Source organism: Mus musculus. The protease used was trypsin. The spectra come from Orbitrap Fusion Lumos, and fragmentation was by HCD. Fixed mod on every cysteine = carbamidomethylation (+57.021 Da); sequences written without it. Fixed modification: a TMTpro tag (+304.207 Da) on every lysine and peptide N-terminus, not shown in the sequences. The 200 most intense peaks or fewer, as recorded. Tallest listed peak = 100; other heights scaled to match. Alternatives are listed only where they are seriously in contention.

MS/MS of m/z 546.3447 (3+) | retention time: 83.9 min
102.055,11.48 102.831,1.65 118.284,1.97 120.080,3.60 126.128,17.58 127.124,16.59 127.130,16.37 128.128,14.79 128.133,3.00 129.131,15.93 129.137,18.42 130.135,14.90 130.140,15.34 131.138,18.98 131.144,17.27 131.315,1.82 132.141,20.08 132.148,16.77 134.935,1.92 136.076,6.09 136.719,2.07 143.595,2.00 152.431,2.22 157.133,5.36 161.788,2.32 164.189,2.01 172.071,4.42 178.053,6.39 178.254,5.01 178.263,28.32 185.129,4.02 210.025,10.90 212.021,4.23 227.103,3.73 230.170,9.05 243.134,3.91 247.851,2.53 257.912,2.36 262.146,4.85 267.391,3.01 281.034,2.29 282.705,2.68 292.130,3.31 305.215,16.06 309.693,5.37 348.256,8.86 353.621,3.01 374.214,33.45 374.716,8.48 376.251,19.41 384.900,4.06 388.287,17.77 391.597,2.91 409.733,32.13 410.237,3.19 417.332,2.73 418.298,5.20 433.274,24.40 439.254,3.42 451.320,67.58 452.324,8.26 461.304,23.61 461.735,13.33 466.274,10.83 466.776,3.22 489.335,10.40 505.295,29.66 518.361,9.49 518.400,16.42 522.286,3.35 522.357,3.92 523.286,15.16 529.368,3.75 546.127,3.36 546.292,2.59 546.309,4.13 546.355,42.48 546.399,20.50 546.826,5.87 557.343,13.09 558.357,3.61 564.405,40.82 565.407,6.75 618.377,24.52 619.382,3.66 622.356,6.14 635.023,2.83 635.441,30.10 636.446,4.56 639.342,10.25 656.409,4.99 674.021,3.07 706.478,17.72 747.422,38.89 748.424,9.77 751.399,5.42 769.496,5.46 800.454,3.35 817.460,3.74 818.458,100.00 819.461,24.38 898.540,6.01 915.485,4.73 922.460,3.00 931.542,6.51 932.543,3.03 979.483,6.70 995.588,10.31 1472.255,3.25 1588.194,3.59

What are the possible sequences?
AEIEALAALK, very high

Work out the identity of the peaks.
E immonium (102.055), reporter ion (126.128), reporter ion (127.124), reporter ion (127.130), reporter ion (128.128), reporter ion (128.133), reporter ion (129.131), reporter ion (129.137), reporter ion (130.135), reporter ion (130.140), reporter ion (131.138), reporter ion (131.144), reporter ion (132.141), reporter ion (132.148), internal-AL-28 (157.133), internal-AL (185.129), internal-EI (243.134), y2^2 (282.705), tag ion (305.215), a1 (348.256), b1 (376.251), y1 (451.320), y1 M+1 (452.324), b2 (505.295), y8-17^2 (558.357), y2 (564.405), y2 M+1 (565.407), b3 (618.377), b3 M+1 (619.382), y3 (635.441), y3 M+1 (636.446), y4 (706.478), b4 (747.422), b4 M+1 (748.424), b5-18 (800.454), b5 (818.458), b5 M+1 (819.461), b6 (931.542), b6 M+1 (932.543)